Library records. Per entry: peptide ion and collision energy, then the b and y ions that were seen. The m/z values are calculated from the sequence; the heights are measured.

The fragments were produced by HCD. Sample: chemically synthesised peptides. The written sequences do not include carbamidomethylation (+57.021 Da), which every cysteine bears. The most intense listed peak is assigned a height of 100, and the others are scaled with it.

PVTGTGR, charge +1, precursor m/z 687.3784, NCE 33
175.119 100 y1, 197.128 50 b2, 298.176 51 b3, 355.198 29 b4
390.210 29 y4, 456.245 50 b5, 491.257 38 y5

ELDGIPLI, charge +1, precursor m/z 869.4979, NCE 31
243.134 5 b2, 245.186 16 y2, 342.239 100 y3, 358.161 3 b3
415.182 38 b4, 528.266 6 b5

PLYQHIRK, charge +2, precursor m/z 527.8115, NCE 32
147.113 100 y1, 211.144 54 b2, 303.214 14 y2, 416.298 14 y3
422.743 38 y6++, 479.285 26 y7++, 553.357 19 y4, 639.325 14 b5
681.415 29 y5, 844.479 78 y6, 957.563 19 y7